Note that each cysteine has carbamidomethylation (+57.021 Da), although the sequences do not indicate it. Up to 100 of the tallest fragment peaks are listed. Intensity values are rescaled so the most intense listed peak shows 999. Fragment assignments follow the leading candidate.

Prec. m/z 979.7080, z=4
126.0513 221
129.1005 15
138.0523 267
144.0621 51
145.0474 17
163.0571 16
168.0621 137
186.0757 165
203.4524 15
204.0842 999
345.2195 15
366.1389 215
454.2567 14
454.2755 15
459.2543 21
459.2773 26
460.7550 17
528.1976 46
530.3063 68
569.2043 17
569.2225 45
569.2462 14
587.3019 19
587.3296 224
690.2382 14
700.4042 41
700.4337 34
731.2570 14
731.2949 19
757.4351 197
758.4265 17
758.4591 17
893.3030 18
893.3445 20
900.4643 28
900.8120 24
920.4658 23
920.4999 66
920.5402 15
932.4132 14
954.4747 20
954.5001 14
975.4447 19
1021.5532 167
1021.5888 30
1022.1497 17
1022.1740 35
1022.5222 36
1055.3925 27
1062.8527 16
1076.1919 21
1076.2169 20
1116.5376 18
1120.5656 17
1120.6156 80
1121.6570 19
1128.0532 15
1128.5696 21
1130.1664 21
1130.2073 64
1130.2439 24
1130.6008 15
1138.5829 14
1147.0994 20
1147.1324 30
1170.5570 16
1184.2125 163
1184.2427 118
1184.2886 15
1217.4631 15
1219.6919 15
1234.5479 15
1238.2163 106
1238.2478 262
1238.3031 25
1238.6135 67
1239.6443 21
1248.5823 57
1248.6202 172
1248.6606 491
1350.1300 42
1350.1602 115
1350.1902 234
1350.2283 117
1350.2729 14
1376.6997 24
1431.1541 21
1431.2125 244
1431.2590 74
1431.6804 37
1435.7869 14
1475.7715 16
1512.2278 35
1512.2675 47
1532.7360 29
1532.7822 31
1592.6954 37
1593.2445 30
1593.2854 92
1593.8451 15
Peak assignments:
345.2195 y3 +GIR
530.3063 y5 +AN
587.3296 y6 +G
700.4042 y7 +I
757.4351 y8 +G
920.4999 y9 +Y
460.7550 y9²⁺
1021.5532 y10 +T
1120.6156 y11 +V
1219.6919 y12 +V
920.4658 y18²⁺
587.3019 b11²⁺
138.0523 HexNAc fragment
186.0757 HexNAc-H2O
204.0842 HexNAc
366.1389 HexHexNAc
528.1976 Hex2HexNAc
900.4643 Y2³⁺
954.4747 Y3³⁺
1147.0994 Y0²⁺
1350.1902 Y2²⁺
1431.2125 Y3²⁺
1512.2278 Y4²⁺
1593.2445 Y5²⁺
Proposed sequence: IKPDGSNFTNVVTYGIGANGIR carrying about 1623 Da of N-glycan of unsettled composition 90%
Neutral mass: 3914.803 Da

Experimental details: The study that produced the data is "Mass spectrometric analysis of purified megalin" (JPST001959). The sample was taken from Rattus rattus. Recorded for this sample: extract: purified megalin with co-purified proteins. Cleaved with trypsin. Data acquired on TripleTOF 5600.